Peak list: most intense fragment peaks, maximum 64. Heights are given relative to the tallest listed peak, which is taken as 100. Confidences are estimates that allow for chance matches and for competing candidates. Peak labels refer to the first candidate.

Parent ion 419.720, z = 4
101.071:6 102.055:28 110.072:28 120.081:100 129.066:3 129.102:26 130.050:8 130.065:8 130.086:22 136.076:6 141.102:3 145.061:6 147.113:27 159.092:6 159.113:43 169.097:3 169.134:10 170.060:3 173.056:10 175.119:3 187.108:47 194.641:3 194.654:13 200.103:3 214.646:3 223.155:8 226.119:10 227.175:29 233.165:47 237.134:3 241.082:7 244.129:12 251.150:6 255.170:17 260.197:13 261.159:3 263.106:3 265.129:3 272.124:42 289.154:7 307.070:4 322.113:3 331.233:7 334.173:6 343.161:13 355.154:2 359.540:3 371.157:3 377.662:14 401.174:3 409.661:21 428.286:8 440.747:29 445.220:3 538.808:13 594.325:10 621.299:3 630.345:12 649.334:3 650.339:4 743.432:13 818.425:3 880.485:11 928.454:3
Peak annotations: 147.11 (y1 +K) | 260.20 (y2 +I) | 331.23 (y3 +A) | 428.29 (y4 +P) | 214.65 (y4(2+)) | 630.35 (y6 +DS) | 743.43 (y7 +L) | 880.49 (y8 +H) | 440.75 (y8(2+)) | 538.81 (y10(2+) +PV) | 359.54 (y10(3+)) | 173.06 (b2 +N[+0.9840]G) | 272.12 (b3 +V) | 343.16 (b4 +A) | 129.10 (y1-18) | 130.09 (y1-17) | 594.33 (y11-18(2+)) | 145.06 (a2) | 244.13 (a3) | 371.16 (int. DSPA) | 649.33 (int. PVHLDS) | 101.07 (imm(Q)) | 102.06 (imm(E)) | 110.07 (imm(H))
Candidate: N[+0.9840]GVAQEPVHLDSPAIK (0.99)
Formula: C73H118N20O25
Calculated monoisotopic mass: 1674.8577 Da
Matched intensity: 42%
Protein: Alpha-1B-glycoprotein (A1BG, P04217)
Residues: 63-78
Species: Homo sapiens
Observed mass: 1674.851 Da

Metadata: The analysed material came from Homo sapiens. Experimental condition: extract: depleted plasma, basic reversed-phase peptide fraction; fraction: 4. Proteolysis: trypsin. Method used for fragmentation: HCD.